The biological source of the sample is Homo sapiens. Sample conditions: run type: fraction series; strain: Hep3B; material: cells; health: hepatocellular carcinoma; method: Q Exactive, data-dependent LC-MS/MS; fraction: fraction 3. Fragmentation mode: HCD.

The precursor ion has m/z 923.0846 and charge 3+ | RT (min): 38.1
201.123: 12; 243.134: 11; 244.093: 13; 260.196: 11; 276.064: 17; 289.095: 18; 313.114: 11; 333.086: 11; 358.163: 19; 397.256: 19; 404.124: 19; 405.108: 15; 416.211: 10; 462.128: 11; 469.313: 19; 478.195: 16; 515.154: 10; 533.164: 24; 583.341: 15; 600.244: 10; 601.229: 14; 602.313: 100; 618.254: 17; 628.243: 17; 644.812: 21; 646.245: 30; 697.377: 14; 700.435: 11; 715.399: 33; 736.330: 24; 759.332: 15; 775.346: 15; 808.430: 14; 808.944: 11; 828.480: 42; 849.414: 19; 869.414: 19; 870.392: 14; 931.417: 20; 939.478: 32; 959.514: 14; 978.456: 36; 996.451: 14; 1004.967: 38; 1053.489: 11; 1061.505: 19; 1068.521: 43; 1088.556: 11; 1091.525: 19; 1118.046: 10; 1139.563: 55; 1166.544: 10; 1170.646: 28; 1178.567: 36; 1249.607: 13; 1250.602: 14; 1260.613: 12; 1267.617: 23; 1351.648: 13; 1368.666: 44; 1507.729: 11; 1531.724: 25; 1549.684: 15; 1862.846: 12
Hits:
1. AGC[Carbamidomethyl]DELIFSNEYTQAENQNWHLK, probability 0.99
Formula: C120H175N33O41S
Mass error: -0.9 ppm
Bond coverage: 16 of 22
Protein: Testin (TES, Q9UGI8)
Location: 302-324
Labelled peaks:
201.123: 12 ?; 243.134: 11 internal EL; 244.093: 13 internal NE; 260.196: 11 y2; 276.064: 17 internal C[Carbamidomethyl]D; 289.095: 18 b3; 313.114: 11 ?; 333.086: 11 internal GC[Carbamidomethyl]D; 358.163: 19 internal DEL; 397.256: 19 y3; 404.124: 19 b4; 405.108: 15 internal C[Carbamidomethyl]DE; 416.211: 10 ?; 462.128: 11 internal GC[Carbamidomethyl]DE; 469.313: 19 ?; 478.195: 16 internal FSNE; 515.154: 10 b5-H2O; 533.164: 24 b5; 583.341: 15 y4; 600.244: 10 ?; 601.229: 14 ?; 602.313: 100 ?; 618.254: 17 a6; 628.243: 17 b6-H2O; 644.812: 21 ?; 646.245: 30 b6; 697.377: 14 y5; 700.435: 11 ?; 715.399: 33 ?; 736.330: 24 ?; 759.332: 15 b7; 775.346: 15 ?; 808.430: 14 ?; 808.944: 11 ?; 828.480: 42 ?; 849.414: 19 ?; 869.414: 19 ?; 870.392: 14 ?; 931.417: 20 y15²⁺; 939.478: 32 y7; 959.514: 14 ?; 978.456: 36 ?; 996.451: 14 y16-NH3²⁺; 1004.967: 38 y16²⁺; 1053.489: 11 ?; 1061.505: 19 y17²⁺; 1068.521: 43 y8; 1088.556: 11 ?; 1091.525: 19 ?; 1118.046: 10 y18²⁺; 1139.563: 55 y9; 1166.544: 10 ?; 1170.646: 28 ?; 1178.567: 36 ?; 1249.607: 13 y10-H2O; 1250.602: 14 y10-NH3; 1260.613: 12 ?; 1267.617: 23 y10; 1351.648: 13 y11-NH3; 1368.666: 44 y11; 1507.729: 11 ?; 1531.724: 25 y12; 1549.684: 15 ?; 1862.846: 12 ?